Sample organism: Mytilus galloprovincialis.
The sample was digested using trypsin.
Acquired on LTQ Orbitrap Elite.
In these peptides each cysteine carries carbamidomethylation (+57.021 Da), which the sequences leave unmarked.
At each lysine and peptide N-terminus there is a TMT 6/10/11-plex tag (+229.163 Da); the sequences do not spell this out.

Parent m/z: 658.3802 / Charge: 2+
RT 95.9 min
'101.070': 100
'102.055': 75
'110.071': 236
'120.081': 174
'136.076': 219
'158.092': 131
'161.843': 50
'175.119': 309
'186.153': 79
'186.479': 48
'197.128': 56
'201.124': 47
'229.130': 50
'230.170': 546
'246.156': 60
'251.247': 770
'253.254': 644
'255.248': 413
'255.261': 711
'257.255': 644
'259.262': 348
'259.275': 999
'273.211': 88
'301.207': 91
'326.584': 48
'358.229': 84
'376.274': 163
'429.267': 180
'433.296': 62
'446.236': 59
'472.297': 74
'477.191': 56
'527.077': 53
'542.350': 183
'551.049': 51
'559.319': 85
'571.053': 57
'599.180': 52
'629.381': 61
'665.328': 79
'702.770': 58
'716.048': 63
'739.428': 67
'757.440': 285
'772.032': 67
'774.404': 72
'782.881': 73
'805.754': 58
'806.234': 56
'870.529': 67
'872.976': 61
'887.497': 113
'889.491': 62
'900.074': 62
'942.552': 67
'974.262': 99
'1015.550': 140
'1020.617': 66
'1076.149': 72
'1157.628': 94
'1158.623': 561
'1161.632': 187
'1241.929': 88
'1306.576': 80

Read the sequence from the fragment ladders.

Precursor: m/z 658.3802; charge: 2+; neutral mass: 1314.746 Da.

y ladder from the C-terminus, baseline water + proton = 19.018:
y1 175.119: +156.101 = R
y2 246.156: +71.037 = A
y4 446.236: +200.080 = possibly A + E
y5 559.319: +113.083 = L/I
y7 774.404: +215.085 = possibly N + T, or Q + S
y8 887.497: +113.093 = L/I
y(n) 1015.550: +128.053 = possibly Q, or A + G
What is left from the last y ion to MH+: 300.20 = A with the terminal +229.16

b series, read from the N-terminus, beginning at a proton (1.007):
b1 301.207: +300.200 = A with the terminal +229.16
b2 358.229: +57.022 = G
b3 429.267: +71.038 = A
b4 542.350: +113.083 = L/I
b5 629.381: +87.031 = S
b6 757.440: +128.059 = Q
b7 870.529: +113.089 = L/I

Result: AGALSQL[200.080 Da]AR, incomplete where a mass is shown. L stands for leucine or isoleucine, which have the same mass.

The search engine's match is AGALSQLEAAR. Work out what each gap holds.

200.080: EA, 200.080 by calculation
Peptide mass: 1314.746 Da (calculated).

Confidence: 99%
Interpreted peaks:
imm(Q): 101.07
imm(E): 102.06
y(1)-NH3: 158.09
y(1): 175.12
y(2)-NH3: 229.13
cleaved tag: 230.17
y(2): 246.16
a(1): 273.21
b(1): 301.21
b(2): 358.23
b(3): 429.27
y(4): 446.24
b(4): 542.35
y(5): 559.32
b(5): 629.38
b(6)-H2O: 739.43
b(6): 757.44
y(7): 774.40
b(7): 870.53
y(8): 887.50
y(10): 1015.55